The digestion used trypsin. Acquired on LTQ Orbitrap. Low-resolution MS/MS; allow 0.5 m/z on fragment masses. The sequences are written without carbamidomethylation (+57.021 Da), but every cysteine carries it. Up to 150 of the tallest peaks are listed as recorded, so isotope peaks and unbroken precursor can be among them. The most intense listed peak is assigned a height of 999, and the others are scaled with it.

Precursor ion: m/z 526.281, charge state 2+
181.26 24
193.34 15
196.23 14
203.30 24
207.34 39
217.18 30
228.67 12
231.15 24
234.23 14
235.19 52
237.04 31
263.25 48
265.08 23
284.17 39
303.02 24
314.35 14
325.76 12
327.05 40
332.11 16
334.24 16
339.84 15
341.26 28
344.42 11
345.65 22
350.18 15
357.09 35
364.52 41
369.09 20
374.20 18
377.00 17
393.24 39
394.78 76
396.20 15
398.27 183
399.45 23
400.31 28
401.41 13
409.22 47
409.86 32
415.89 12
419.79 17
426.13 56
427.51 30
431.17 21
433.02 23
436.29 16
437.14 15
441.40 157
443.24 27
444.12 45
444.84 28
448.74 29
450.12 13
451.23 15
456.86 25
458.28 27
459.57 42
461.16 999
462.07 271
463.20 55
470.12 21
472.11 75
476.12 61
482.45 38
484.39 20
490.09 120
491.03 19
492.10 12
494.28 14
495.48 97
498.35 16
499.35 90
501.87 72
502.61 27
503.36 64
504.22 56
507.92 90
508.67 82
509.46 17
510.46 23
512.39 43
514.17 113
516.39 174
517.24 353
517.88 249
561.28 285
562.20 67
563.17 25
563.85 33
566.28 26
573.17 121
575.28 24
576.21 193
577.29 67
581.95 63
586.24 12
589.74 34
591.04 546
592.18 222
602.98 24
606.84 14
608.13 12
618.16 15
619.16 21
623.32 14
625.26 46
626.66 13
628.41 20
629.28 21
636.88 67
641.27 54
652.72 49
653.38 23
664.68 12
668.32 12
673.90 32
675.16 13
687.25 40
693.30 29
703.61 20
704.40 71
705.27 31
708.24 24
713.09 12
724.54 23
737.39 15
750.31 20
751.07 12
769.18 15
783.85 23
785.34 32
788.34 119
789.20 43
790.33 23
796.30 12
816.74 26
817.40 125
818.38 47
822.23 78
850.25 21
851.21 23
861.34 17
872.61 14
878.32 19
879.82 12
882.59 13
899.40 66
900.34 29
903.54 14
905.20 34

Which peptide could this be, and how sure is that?
FSLQDPPNK[+6.0201] (99%)

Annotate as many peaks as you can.
m/z 461.16: y_4
m/z 576.21: y_5 +D
m/z 817.40: y_7 +LQ
m/z 476.12: b_4
m/z 591.04: b_5 +D
m/z 785.34: b_7 +PP
m/z 899.40: b_8 +N
m/z 687.25: y_6-17
m/z 573.17: b_5-18
m/z 517.24: precursor-18^2+
m/z 462.07: y_4 13C
m/z 577.29: y_5 13C
m/z 592.18: b_5 13C
m/z 818.38: y_7 13C
m/z 900.34: b_8 13C

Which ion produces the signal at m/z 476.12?
mz=476.12; ion=b_4; description=the first 4 residues (FSLQ), charge 1+

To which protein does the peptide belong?
UDP-glucose 6-dehydrogenase (Ugdh, O70475), residues 481 to 489.